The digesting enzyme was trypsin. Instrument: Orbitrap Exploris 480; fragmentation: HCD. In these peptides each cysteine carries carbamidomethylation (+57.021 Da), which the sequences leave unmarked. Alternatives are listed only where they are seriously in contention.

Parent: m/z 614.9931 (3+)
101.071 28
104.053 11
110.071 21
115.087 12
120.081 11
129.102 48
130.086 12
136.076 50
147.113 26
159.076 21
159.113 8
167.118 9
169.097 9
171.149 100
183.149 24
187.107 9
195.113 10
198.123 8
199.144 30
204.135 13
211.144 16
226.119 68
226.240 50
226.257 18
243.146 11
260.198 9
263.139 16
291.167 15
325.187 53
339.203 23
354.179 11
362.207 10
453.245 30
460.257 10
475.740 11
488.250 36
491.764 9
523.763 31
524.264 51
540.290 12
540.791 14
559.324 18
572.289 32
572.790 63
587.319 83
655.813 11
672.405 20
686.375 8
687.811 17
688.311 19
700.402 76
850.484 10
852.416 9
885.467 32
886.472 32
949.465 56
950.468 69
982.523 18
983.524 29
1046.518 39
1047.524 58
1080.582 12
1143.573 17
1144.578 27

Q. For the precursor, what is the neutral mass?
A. Mass (neutral) 1841.957 Da, computed as (m/z − 1.00728) × 3.

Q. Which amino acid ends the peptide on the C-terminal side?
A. The residue is lysine (K).

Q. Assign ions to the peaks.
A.
101.071 Imm-Q
104.053 Imm-M
129.102 y1-18
130.086 y1-17
136.076 Imm-Y
147.113 y1
198.123 a2
226.119 b2
325.187 b3
362.207 internal-VYV
460.257 a4
488.250 b4
491.764 y9-64^2
523.763 y9^2
540.290 y10-64^2
540.791 y10-64^2 iso1
559.324 a5
572.289 y10^2
587.319 b5
672.405 a6
700.402 b6
852.416 y7
885.467 y8-64
886.472 y8-64 iso1
949.465 y8
982.523 y9-64
1046.518 y9
1143.573 y10

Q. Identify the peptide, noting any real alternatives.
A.
1) PQVYVLPPPAEEM[Oxidation]TKK: 95%

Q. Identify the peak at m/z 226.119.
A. Ion b2 is the peak at m/z 226.119: the first 2 residues (PQ), charge 1+.

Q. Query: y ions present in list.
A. y1, y7, y8, y9 and y10.

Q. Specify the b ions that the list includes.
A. b2, b3, b4, b5 and b6.

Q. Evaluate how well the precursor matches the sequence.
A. Calculation gives m/z 614.9939, hence an error of -1.2 ppm.